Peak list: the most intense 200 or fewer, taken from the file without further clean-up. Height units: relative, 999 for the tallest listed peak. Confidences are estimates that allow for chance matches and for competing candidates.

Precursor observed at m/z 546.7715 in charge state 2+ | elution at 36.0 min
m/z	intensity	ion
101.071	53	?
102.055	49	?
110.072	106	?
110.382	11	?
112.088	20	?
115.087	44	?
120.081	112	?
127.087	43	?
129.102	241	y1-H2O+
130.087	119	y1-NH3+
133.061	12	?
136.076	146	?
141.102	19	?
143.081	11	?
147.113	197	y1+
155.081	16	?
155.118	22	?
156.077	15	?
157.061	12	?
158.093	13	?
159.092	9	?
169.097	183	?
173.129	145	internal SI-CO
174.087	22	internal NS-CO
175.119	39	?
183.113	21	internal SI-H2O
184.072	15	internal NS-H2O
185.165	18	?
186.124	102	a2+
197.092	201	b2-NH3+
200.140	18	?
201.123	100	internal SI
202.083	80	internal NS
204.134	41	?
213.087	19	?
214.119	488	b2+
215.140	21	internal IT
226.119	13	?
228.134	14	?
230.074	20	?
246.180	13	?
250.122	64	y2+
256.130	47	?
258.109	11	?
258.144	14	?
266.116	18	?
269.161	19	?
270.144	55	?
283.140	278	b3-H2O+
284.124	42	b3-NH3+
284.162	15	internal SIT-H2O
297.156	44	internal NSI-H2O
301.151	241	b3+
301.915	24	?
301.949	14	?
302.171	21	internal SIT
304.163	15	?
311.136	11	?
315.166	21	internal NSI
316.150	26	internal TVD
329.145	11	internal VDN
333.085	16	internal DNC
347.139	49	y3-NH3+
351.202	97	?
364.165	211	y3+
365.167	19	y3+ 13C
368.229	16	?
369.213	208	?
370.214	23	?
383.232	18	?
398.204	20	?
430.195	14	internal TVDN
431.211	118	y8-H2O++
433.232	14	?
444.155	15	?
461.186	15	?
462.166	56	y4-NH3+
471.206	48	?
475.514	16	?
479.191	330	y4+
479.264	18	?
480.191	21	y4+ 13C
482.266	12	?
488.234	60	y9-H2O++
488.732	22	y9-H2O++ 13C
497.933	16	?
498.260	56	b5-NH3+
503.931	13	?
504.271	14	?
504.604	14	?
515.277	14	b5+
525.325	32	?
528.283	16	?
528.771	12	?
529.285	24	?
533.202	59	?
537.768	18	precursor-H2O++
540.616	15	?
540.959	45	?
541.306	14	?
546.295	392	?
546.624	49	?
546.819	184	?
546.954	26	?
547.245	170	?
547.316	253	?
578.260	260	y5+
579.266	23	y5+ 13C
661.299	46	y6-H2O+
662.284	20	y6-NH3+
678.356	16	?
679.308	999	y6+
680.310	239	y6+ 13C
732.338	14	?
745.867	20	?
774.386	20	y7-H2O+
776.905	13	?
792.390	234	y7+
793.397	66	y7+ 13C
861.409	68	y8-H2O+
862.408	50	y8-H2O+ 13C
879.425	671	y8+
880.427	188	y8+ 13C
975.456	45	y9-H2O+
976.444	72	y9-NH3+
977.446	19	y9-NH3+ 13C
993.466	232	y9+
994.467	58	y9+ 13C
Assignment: VNSITVDNCK, 99%
Error: +0.3 ppm; Source protein: Adenylyl cyclase-associated protein 2 (Cap2, Q9CYT6); Protein's organism: Mus musculus; Order not fixed by the main ion series: none

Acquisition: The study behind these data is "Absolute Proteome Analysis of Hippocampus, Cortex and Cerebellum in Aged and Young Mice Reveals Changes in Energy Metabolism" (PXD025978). Sample source (organism): Mus musculus. Sample conditions: strain: C57BL/10J; extract: SDS lysate, MED FASP LysC and trypsin digest. Protease used: trypsin. These are HCD spectra acquired on Q Exactive HF.